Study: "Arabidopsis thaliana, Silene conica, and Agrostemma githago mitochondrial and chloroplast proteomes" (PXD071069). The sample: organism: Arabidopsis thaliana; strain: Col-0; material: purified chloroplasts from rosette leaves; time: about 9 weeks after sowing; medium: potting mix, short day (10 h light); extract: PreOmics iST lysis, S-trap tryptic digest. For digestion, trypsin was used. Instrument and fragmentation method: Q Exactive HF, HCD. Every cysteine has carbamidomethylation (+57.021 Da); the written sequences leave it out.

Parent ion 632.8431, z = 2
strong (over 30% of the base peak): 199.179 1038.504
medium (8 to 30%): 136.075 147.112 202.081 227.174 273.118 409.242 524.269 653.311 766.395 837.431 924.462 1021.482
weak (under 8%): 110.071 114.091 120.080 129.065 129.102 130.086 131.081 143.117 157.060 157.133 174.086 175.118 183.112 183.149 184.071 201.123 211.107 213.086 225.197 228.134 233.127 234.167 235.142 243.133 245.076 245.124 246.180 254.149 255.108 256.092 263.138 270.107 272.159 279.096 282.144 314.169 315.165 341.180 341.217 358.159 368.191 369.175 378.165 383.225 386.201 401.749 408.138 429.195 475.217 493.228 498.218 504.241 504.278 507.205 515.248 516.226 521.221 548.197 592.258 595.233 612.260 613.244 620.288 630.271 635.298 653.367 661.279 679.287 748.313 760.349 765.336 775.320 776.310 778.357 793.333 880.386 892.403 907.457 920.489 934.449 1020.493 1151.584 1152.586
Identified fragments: 147.112 = y1+; 246.180 = y2+; 409.242 = y3+; 524.269 = y4+; 653.311 = y5+; 766.395 = y6+; 837.431 = y7+; 924.462 = y8+; 1038.504 = y9+; 1151.584 = y10+; 227.174 = b2+; 341.217 = b3+; 129.102 = y1-H2O+; 130.086 = y1-NH3+; 635.298 = y5-H2O+; 1020.493 = y9-H2O+; 1021.482 = y9-NH3+; 199.179 = a2+; 174.086 = int NS-CO; 184.071 = int NS-H2O; 202.081 = int NS; 228.134 = int IN; 235.142 = int YV-CO; 243.133 = int IE; 245.076 = int ED; 254.149 = int SAI-H2O; 255.108 = int NSA-H2O; 263.138 = int YV; 272.159 = int SAI; 273.118 = int NSA; 279.096 = int DY; 314.169 = int AIE; 315.165 = int INS; 358.159 = int IED; 378.165 = int DYV; 386.201 = int INSA; 408.138 = int EDY; 429.195 = int AIED; 507.205 = int EDYV; 521.221 = int IEDY; 136.075 = imm(Y); 1152.586 = y10+ iso1
Assignment: LINSAIEDYVK (firm)
Modified residues: none; Formula: C57H93N13O19; Monoisotopic mass: 1263.6711 Da; Precursor error: +0.5 ppm; Intensity explained: 80%; Backbone bonds with an ion: 10 of 10; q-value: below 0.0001; Observed mass: 1263.672 Da; Order not fixed by the main ion series: none